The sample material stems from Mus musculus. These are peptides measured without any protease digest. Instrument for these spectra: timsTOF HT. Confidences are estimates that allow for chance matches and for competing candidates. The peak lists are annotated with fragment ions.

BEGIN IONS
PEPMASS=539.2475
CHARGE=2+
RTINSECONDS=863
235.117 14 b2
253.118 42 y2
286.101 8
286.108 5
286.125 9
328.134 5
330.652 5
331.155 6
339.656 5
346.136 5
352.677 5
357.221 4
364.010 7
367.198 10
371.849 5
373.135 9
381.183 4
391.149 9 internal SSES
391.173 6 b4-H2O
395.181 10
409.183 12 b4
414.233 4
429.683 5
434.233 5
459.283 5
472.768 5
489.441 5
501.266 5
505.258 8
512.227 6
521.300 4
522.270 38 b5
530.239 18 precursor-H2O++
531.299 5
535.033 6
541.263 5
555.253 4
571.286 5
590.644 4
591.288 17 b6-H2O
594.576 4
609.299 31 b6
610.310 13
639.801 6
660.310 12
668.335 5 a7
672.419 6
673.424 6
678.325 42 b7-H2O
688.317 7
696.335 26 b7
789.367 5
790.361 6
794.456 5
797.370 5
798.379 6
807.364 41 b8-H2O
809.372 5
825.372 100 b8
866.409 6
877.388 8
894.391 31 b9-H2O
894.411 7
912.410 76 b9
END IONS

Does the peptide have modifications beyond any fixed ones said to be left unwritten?
No, there is none to report.

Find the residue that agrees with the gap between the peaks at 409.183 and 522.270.
The residue matching the gap of 113.087 is leucine or isoleucine (L/I), residue mass 113.084.

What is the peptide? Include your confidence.
HPSSISSESF - very strong, 99%